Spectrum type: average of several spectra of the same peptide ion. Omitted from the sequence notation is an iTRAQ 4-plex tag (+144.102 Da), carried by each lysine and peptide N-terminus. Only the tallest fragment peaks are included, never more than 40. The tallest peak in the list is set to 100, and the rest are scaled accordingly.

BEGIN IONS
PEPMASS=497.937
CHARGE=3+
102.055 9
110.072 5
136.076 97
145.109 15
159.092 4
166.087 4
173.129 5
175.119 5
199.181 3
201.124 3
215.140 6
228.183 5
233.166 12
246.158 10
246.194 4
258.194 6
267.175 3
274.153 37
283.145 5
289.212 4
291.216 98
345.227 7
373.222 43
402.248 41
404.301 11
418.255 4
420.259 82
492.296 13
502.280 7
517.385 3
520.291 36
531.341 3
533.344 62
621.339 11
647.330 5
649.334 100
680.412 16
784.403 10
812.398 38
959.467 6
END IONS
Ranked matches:
#1 EVFEYFLEK: 99%
Modified residues: only the fixed ones
Bonds covered: 8 of 8
Source protein: GMP synthase [glutamine-hydrolyzing] (GMPS, Q8IJR9)
Residues: 73-81
Marked peaks: imm E 102.055, imm Y 136.076, intact tag 145.109, a1 246.158, y3++ 267.175, b1 274.153, y1 291.216, a2 345.227, b2 373.222, y2-H2O 402.248, y2 420.259, a3 492.296, b3-H2O 502.280, b3 520.291, y3 533.344, a4 621.339, b4 649.334, y4 680.412, a5 784.403, b5 812.398, b6 959.467

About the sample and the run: Species: Plasmodium falciparum. Fragmentation mode: HCD.